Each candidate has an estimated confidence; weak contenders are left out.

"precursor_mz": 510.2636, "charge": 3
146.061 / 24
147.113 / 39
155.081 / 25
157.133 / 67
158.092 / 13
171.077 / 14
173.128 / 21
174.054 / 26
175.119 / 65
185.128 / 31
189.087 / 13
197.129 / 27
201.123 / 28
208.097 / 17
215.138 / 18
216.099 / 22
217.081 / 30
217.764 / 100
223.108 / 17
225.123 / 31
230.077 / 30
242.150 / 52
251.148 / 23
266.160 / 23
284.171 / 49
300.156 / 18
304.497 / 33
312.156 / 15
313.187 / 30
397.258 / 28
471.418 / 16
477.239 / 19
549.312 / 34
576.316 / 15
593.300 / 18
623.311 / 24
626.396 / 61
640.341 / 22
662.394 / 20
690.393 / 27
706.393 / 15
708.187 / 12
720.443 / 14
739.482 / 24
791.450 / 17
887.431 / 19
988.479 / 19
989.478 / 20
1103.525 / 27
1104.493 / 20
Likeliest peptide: LQALDTGW[Trp->Kynurenin]NELHK
Match probability: 0.85
Not ruled out: another sequence or form [0.15]
Modifications: oxidation to kynurenine on W8
Formula: C67H105N19O22
Mass error: +0.5 ppm
Share of listed intensity explained: 30%
Backbone bonds with an ion: 9 of 12
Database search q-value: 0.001
Source protein: Spectrin beta chain, non-erythrocytic 1 (SPTBN1, Q01082)
Position in protein: 1144-1156
Measured neutral mass: 1527.769 Da
Residues the ladder does not order: L1-Q2, G7-W8, N9-E10
Annotation:
146.061 / 24 [unknown]
147.113 / 39 [y1]
155.081 / 25 [unknown]
157.133 / 67 [unknown]
158.092 / 13 [unknown]
171.077 / 14 [unknown]
173.128 / 21 [unknown]
174.054 / 26 [unknown]
175.119 / 65 [unknown]
185.128 / 31 [unknown]
189.087 / 13 [unknown]
197.129 / 27 [unknown]
201.123 / 28 [unknown]
208.097 / 17 [unknown]
215.138 / 18 [unknown]
216.099 / 22 [unknown]
217.081 / 30 [unknown]
217.764 / 100 [unknown]
223.108 / 17 [unknown]
225.123 / 31 [b2-NH3]
230.077 / 30 [unknown]
242.150 / 52 [b2]
251.148 / 23 [unknown]
266.160 / 23 [y2-H2O]
284.171 / 49 [y2]
300.156 / 18 [ALD internal]
304.497 / 33 [unknown]
312.156 / 15 [y5-NH3^2]
313.187 / 30 [b3]
397.258 / 28 [y3]
471.418 / 16 [unknown]
477.239 / 19 [unknown]
549.312 / 34 [unknown]
576.316 / 15 [unknown]
593.300 / 18 [unknown]
623.311 / 24 [y5-NH3]
626.396 / 61 [unknown]
640.341 / 22 [y5]
662.394 / 20 [unknown]
690.393 / 27 [unknown]
706.393 / 15 [unknown]
708.187 / 12 [unknown]
720.443 / 14 [unknown]
739.482 / 24 [unknown]
791.450 / 17 [unknown]
887.431 / 19 [y7]
988.479 / 19 [y8]
989.478 / 20 [y8 13C]
1103.525 / 27 [y9]
1104.493 / 20 [unknown]

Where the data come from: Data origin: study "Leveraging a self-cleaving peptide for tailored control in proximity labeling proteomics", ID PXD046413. Species of origin: Homo sapiens. Sample details: material: cells; extract: streptavidin pull-down of biotinylated proteins. Protein cleavage by trypsin. Note that the instrument was Q Exactive HF. Fragment peaks have been charge-reduced to 1+ wherever their charge could be determined.